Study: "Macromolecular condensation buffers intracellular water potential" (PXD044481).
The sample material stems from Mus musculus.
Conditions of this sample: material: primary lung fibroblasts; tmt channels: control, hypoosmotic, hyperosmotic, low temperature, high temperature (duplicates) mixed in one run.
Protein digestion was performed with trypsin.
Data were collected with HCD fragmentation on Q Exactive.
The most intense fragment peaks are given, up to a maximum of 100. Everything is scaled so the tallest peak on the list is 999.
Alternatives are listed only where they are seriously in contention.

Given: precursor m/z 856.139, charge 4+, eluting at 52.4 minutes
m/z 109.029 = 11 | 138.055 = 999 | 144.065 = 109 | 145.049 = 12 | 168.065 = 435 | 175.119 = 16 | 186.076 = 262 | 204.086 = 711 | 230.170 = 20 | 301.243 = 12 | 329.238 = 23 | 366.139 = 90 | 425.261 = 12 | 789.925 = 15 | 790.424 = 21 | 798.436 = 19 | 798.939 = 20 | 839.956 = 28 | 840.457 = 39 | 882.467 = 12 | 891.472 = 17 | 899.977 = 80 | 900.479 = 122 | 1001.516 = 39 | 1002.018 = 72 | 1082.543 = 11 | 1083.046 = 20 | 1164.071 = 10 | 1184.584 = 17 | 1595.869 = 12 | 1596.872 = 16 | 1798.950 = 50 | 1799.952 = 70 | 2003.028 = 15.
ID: (tmt)-VVN(HexNAc5Hex5)STTGPGEHLR (strong, 90%)
Monoisotopic mass: 3420.5240 Da
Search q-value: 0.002
Protein: Thrombospondin-1 (Thbs1, P35441)
Residues: 1065-1077
Order not fixed by the main ion series: V2-E10, H11-L12
Fragment assignments: 138.06 -> oxonium HexNAc fragment, 144.07 -> oxonium HexNAc fragment, 168.07 -> oxonium HexNAc-2H2O, 175.12 -> y1, 186.08 -> oxonium HexNAc-H2O, 204.09 -> oxonium HexNAc, 230.17 -> whole tag, 301.24 -> a1, 329.24 -> b1, 366.14 -> oxonium HexHexNAc, 425.26 -> y3, 798.44 -> Y0++, 798.94 -> Y0++ 13C, 899.98 -> Y1++, 900.48 -> Y1++ 13C, 1001.52 -> Y2++, 1002.02 -> Y2++ 13C, 1082.54 -> Y3++, 1083.05 -> Y3++ 13C, 1595.87 -> Y0, 1596.87 -> Y0 13C, 1798.95 -> Y1, 1799.95 -> Y1 13C